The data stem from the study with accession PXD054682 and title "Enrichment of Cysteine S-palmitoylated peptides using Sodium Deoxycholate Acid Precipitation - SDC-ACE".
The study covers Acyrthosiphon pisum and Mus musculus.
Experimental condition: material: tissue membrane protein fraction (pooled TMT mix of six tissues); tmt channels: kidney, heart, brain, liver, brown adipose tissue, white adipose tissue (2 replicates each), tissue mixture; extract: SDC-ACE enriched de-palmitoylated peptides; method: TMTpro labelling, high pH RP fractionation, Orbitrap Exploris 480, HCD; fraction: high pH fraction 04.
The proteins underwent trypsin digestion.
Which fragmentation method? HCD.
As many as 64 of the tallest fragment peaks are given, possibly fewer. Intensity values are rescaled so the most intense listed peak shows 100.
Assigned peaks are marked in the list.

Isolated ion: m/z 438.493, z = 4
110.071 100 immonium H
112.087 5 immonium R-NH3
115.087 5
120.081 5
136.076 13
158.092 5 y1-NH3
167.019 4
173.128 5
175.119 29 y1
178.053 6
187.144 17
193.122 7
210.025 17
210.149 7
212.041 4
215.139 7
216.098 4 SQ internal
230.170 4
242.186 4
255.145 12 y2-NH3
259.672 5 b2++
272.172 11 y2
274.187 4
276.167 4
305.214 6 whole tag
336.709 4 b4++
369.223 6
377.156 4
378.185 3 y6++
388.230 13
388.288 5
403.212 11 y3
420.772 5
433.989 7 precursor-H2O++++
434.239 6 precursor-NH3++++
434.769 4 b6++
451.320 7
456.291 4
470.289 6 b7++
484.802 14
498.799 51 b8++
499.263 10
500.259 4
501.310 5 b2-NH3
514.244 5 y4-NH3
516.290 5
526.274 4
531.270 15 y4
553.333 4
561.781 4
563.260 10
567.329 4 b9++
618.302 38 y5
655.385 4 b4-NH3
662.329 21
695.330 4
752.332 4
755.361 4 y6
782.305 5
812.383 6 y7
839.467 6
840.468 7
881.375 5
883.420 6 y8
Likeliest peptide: (tmtpro)-GRPGPVAGHSQMPR
How sure: almost certain
Share of listed intensity explained: 58%
Bonds covered: 10 of 13
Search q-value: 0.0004
Taxon: Mus musculus
Neutral mass: 1749.943 Da